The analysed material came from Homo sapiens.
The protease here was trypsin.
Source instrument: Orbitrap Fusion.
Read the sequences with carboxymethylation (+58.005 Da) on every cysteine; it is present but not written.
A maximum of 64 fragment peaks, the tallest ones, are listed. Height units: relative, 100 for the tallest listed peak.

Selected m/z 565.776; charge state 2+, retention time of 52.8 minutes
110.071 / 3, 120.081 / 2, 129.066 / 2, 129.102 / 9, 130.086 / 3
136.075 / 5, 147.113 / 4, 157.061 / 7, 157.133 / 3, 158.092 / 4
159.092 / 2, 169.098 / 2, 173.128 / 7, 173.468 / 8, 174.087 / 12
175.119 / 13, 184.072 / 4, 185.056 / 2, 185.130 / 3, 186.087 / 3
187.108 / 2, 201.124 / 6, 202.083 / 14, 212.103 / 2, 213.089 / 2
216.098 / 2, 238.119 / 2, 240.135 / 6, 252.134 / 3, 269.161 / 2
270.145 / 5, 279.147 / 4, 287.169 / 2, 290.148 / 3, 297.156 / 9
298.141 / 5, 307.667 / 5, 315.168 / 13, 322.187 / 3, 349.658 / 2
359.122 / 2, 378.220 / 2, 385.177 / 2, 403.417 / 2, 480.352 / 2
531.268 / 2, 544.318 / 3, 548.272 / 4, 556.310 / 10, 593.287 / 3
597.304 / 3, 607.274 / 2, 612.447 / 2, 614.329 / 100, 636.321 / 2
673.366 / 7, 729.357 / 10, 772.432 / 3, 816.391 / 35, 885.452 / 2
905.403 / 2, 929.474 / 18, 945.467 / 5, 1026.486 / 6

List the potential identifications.
- NSLSDPNIDR | very high

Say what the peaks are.
158.09 is y1-NH3 | 173.13 is internal SL-CO | 174.09 is a2 | 175.12 is y1 | 184.07 is b2-H2O | 185.06 is b2-NH3 | 201.12 is internal SL | 202.08 is b2 | 212.10 is internal PN | 213.09 is internal DP | 290.15 is y2 | 297.16 is b3-H2O | 298.14 is b3-NH3 | 307.67 is y5^2+ | 315.17 is b3 | 385.18 is b4-NH3 | 597.30 is y5-NH3 | 614.33 is y5 | 729.36 is y6 | 816.39 is y7 | 929.47 is y8